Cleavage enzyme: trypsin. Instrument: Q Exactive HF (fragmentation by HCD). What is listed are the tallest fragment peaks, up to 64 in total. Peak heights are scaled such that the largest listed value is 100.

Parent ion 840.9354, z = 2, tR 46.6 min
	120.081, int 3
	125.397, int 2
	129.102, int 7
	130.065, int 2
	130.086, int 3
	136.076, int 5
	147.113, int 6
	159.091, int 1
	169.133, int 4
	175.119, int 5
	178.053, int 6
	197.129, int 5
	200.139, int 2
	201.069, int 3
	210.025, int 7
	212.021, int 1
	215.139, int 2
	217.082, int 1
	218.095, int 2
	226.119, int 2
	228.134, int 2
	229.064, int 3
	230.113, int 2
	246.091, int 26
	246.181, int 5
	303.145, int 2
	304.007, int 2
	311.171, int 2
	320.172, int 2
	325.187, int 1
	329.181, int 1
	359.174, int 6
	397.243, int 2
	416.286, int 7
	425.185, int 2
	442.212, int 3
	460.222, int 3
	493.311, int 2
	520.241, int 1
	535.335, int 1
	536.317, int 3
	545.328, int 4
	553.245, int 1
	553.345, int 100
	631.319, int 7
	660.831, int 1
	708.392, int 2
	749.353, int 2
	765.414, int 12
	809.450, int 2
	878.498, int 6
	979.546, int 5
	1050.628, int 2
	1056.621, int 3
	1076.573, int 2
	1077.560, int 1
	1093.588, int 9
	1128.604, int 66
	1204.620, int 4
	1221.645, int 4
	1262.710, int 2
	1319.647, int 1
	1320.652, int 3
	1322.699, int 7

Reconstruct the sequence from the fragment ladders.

Neutral mass 1679.856 Da (precursor m/z 840.9354, 2+).

Reading the y ions from the C-terminus, with water plus a proton (19.018) as the start:
y1 147.113: +128.095 = K
y2 246.181: +99.068 = V
y4 416.286: +170.105 = a gap that could be A + V, or G + L/I
y5 545.328: +129.042 = E
y6 708.392: +163.064 = Y
y7 765.414: +57.022 = G
y8 878.498: +113.084 = L/I
y9 979.546: +101.048 = T
y10 1093.588: +114.042 = N
y11 1221.645: +128.057 = Q
y12 1322.699: +101.054 = T
What is left from the last y ion to MH+: 358.16 = a gap, not read here

Start at 1.007 (a proton) and follow the b series from the N-terminus:
b2 246.091: +245.084 = a gap that could be M + N
b3 359.174: +113.083 = L/I
b4 460.222: +101.048 = T

These steps get as far as [245.084 Da]LTQNTLGYE[170.105 Da]VK, leaving the gaps open. Read L as L or I.

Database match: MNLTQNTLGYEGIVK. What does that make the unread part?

Gap 245.084 -> MN (245.083)
Gap 170.105 -> GI (170.106)
Whole peptide: calculated 1679.855 Da, measured 1679.856.

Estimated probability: 99%
Fragment ions:
b2 246.091
y7 765.414
y10 1093.588
y1-H2O 129.102
y4 416.286
y12 1322.699
y1 147.113
b3 359.174
y8 878.498
y9 979.546
y2 246.181
imm(Y) 136.076
y11-NH3 1204.620
y11 1221.645
y5 545.328
y1-NH3 130.086
b4 460.222
b2-NH3 229.064
b4-H2O 442.212
y6 708.392
internal NLT-H2O 311.171
a2 218.095
internal NLT 329.181